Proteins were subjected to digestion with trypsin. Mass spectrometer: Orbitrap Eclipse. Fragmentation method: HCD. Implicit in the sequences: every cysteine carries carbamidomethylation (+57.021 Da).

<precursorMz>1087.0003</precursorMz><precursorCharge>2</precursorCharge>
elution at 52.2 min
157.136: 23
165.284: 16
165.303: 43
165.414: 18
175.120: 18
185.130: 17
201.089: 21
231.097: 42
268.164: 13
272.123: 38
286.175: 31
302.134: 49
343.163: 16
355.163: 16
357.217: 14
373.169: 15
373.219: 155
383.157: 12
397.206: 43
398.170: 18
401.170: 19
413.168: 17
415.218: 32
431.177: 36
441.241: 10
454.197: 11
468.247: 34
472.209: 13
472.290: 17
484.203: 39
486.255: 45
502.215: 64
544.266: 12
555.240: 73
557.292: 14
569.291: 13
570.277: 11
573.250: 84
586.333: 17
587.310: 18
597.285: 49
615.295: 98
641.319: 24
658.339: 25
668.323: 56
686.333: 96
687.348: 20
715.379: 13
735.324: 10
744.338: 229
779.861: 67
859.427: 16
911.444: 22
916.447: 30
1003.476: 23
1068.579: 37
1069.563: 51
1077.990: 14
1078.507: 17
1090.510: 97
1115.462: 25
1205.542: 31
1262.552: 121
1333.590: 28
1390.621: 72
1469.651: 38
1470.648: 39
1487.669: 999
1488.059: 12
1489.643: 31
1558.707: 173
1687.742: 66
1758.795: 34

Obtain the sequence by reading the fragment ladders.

With a charge of 2+, the precursor at m/z 1087.0003 amounts to 2171.986 Da as a neutral molecule.

Stepping through the y ions from the C-terminus, beginning from water plus a proton (19.018):
y1 175.120: +156.102 = R
y3 373.219: +198.099 = possibly P + T (order not shown)
y4 472.290: +99.071 = V
y5 586.333: +114.043 = N
y6 715.379: +129.046 = E
y8 859.427: +144.048 = possibly G + S (order not shown)
y9 916.447: +57.020 = G
y10 1003.476: +87.029 = S
y11 1090.510: +87.034 = S
y12 1205.542: +115.032 = D
y13 1262.552: +57.010 = G
y14 1333.590: +71.038 = A
y15 1390.621: +57.031 = G
y16 1487.669: +97.048 = P
y17 1558.707: +71.038 = A
y18 1687.742: +129.035 = E
y19 1758.795: +71.053 = A
How far from the last y ion to MH+? 414.20 = a gap, left open

b-ion series, N-terminus onward, starting at 1.007 (a proton):
b2 185.130: +184.123 = possibly A + L/I (order not shown)
b3 286.175: +101.045 = T
b4 415.218: +129.043 = E
b5 486.255: +71.037 = A
b6 615.295: +129.040 = E
b7 686.333: +71.038 = A
b(n) 911.444: +225.111 = possibly P + Q (order not shown)

So far the sequence reads [gap 184.123]TEAEAPGAGDSSG[gap 144.048]ENV[gap 198.099]R, with masses in place of the unread parts.

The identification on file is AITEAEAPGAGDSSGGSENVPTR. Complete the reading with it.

184.123 = AI (calculated 184.121)
144.048 = GS (calculated 144.053)
198.099 = PT (calculated 198.100)
Calculated mass 2171.993 Da; observed 2171.986 Da.

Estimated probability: 0.99
Fragment matches:
a(2) 157.136
y(1) 175.120
b(2) 185.130
int. TE 231.097
b(3)-H2O 268.164
int. AEA 272.123
b(3) 286.175
int. TEA 302.134
int. ENV 343.163
int. EAPG 355.163
y(3) 373.219
b(4)-H2O 397.206
b(4) 415.218
int. TEAE 431.177
b(5)-H2O 468.247
y(4) 472.290
b(5) 486.255
y(5) 586.333
b(6)-H2O 597.285
b(6) 615.295
a(7) 658.339
b(7)-H2O 668.323
b(7) 686.333
y(6) 715.379
y(16)-H2O 2+ 735.324
y(16) 2+ 744.338
y(17) 2+ 779.861
y(8) 859.427
b(10) 911.444
y(9) 916.447
y(10) 1003.476
precursor-H2O 2+ 1077.990
precursor-NH3 2+ 1078.507
y(11) 1090.510
y(12) 1205.542
y(13) 1262.552
y(14) 1333.590
y(15) 1390.621
y(16)-H2O 1469.651
y(16)-NH3 1470.648
y(16) 1487.669
y(17) 1558.707
y(18) 1687.742
y(19) 1758.795